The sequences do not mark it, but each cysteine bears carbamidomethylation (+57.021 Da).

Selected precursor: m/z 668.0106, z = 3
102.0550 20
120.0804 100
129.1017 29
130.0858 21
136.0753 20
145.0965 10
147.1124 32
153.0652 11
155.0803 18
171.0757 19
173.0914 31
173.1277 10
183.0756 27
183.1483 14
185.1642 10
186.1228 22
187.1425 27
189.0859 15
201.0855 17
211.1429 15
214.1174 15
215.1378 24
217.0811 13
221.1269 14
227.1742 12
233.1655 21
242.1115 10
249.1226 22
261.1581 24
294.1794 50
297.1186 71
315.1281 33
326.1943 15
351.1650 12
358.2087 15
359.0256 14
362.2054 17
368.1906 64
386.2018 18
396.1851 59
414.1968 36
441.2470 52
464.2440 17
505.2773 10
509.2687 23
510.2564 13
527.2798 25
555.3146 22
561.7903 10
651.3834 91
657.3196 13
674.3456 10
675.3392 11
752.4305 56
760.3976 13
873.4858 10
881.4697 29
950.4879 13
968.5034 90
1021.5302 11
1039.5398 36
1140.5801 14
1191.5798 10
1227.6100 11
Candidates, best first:
1) EANVIFTSTASETPLFFK (high)
Modifications: none | Elemental formula: C93H140N20O29 | Calculated monoisotopic mass: 2001.0095 Da | Precursor error: +0.2 ppm | Share of listed intensity explained: 80% | Backbone bonds with an ion: 15 of 17
Peak annotations:
102.0550 20 a1
120.0804 100 immonium F
129.1017 29 y1-H2O
130.0858 21 y1-NH3
136.0753 20 unknown
145.0965 10 unknown
147.1124 32 y1
153.0652 11 unknown
155.0803 18 unknown
171.0757 19 int. TS-H2O
173.0914 31 a2
173.1277 10 unknown
183.0756 27 b2-H2O
183.1483 14 int. PL-CO
185.1642 10 unknown
186.1228 22 int. NV-CO
187.1425 27 unknown
189.0859 15 int. TS
201.0855 17 b2
211.1429 15 int. PL
214.1174 15 int. NV
215.1378 24 unknown
217.0811 13 int. SE
221.1269 14 y3^2
227.1742 12 unknown
233.1655 21 int. IF-CO
242.1115 10 unknown
249.1226 22 int. FT
261.1581 24 int. IF
294.1794 50 y2
297.1186 71 b3-H2O
315.1281 33 b3
326.1943 15 y5^2
351.1650 12 unknown
358.2087 15 int. PLF
359.0256 14 unknown
362.2054 17 int. IFT
368.1906 64 unknown
386.2018 18 a4
396.1851 59 b4-H2O
414.1968 36 b4
441.2470 52 y3
464.2440 17 unknown
505.2773 10 int. PLFF
509.2687 23 b5-H2O
510.2564 13 b5-NH3
527.2798 25 b5
555.3146 22 unknown
561.7903 10 y10-H2O^2
651.3834 91 y5
657.3196 13 b6-NH3
674.3456 10 b6
675.3392 11 unknown
752.4305 56 y6
760.3976 13 unknown
873.4858 10 unknown
881.4697 29 y7
950.4879 13 y8-H2O
968.5034 90 y8
1021.5302 11 y9-H2O
1039.5398 36 y9
1140.5801 14 y10
1191.5798 10 unknown
1227.6100 11 y11

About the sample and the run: The sample comes from Marchantia polymorpha. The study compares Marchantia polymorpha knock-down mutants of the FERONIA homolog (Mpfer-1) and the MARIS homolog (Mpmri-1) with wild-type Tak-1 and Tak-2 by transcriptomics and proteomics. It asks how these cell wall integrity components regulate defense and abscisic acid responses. Sample conditions: run type: fraction series; material: thallus with rhizoids; pooled conditions: Tak-1, Tak-2, Mpfer-1, Mpmri-1; extract: strong cation exchange fractionation; fraction: SCX fraction 7. The proteins were cleaved with trypsin. The peptide ions were fragmented by HCD; the mass spectrometer was Q Exactive Plus.